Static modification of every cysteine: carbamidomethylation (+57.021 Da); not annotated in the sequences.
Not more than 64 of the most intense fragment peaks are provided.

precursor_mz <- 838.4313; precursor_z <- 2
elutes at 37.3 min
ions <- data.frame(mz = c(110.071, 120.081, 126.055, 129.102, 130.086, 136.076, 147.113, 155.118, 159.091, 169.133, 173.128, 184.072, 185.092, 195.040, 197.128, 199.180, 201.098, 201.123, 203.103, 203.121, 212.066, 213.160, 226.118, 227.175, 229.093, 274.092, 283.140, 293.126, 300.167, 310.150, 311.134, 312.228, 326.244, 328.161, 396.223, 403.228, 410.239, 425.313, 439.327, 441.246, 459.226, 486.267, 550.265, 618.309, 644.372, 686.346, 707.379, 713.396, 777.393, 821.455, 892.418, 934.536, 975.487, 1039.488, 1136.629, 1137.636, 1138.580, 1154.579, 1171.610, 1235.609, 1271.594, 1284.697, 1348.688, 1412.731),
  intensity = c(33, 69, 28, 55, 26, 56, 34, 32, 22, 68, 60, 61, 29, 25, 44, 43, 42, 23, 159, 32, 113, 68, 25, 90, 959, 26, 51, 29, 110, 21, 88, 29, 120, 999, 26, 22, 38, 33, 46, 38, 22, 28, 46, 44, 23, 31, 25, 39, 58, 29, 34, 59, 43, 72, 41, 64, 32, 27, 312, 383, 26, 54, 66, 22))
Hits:
#1 NNVLPVFDNLM(ox)QQK	firm, 99%
Molecular formula: C73H118N20O23S
Monoisotopic mass: 1674.8399 Da
Matched intensity: 73%
Protein: Cathepsin D (CTSD, P07339)
Position in protein: 209-222
Neutral mass: 1674.848 Da
Order not shown by the fragments: P5-V6, N9-L10
Peak labels: immonium F (120.081), y1-H2O (129.102), y1-NH3 (130.086), y1 (147.113), internal-PV-CO (169.133), internal-PV (197.128), a2 (201.098), b2-NH3 (212.066), internal-VL (213.160), b2 (229.093), a3 (300.167), b3-H2O (310.150), b3-NH3 (311.134), b3 (328.161), y3 (403.228), b4 (441.246), internal-PVFD (459.226), y4-CH4SO (486.267), y4 (550.265), y10²⁺ (618.309), internal-PVFDNL (686.346), y6-CH4SO (713.396), y6 (777.393), y7 (892.418), y8-CH4SO (975.487), y8 (1039.488), y10-CH4SO (1171.610), y10 (1235.609), y11-CH4SO (1284.697), y11 (1348.688)

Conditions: The sample was obtained from Homo sapiens. Sample conditions: material: urine; clinical group: healthy; extract: protein fraction (ultrafiltration retentate, digested); fraction: fraction 3-5; method: LC-MS/MS, Q Exactive. Fragmentation method: HCD.